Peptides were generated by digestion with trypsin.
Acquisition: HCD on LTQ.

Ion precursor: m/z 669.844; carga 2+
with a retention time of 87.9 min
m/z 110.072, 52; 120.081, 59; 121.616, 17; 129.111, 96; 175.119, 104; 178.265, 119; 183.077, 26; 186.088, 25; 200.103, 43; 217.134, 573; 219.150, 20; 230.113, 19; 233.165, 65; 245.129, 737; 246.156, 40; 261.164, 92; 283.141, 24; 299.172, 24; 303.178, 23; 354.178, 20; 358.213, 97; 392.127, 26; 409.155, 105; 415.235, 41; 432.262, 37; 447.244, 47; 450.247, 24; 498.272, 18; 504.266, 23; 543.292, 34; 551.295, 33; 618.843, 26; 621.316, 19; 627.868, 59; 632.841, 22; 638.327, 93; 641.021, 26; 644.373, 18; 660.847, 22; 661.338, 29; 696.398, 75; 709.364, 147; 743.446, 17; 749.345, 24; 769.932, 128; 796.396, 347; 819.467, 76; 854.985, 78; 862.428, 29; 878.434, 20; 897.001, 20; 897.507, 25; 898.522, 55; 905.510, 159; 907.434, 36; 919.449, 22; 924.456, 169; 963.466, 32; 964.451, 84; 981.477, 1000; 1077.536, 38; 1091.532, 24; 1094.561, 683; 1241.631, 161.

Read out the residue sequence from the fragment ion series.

From precursor m/z 669.844 and charge 2+, the neutral mass comes to 1337.673 Da.

Stepping through the y ions from the C-terminus, beginning from water plus a proton (19.018):
y1 175.119: +156.101 = R
y2 303.178: +128.059 = Q
y3 450.247: +147.069 = F
y4 551.295: +101.048 = T
y5 638.327: +87.032 = S
y6 709.364: +71.037 = A
y7 796.396: +87.032 = S
y8 924.456: +128.060 = Q
y9 981.477: +57.021 = G
y10 1094.561: +113.084 = L/I
y11 1241.631: +147.070 = F
Beyond the last y ion, up to the whole peptide (MH+): 97.05 = P

b series | from N-terminus | start H+ (1.007):
b2 245.129: +244.122 = a gap, perhaps F + P, or L/I + M
b3 358.213: +113.084 = L/I
b4 415.235: +57.022 = G
b5 543.292: +128.057 = Q

The matched peptide is PFIGQSASTFQR, calculated mass 1337.673 Da. The steps do not tell L from I, so the letters chosen there are not shown by the ladders.

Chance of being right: 99%
Peak annotations:
981.477 → y9+
245.129 → b2+
1094.561 → y10+
217.134 → a2+
796.396 → y7+
924.456 → y8+
1241.631 → y11+
709.364 → y6+
175.119 → y1+
358.213 → b3+
638.327 → y5+
964.451 → y9-NH3+
120.081 → imm(F)
415.235 → b4+
1077.536 → y10-NH3+
907.434 → y8-NH3+
543.292 → b5+
551.295 → y4+
963.466 → y9-H2O+
661.338 → precursor-NH3++
186.088 → GQ internal
450.247 → y3+
299.172 → IGQ internal
303.178 → y2+
621.316 → y11++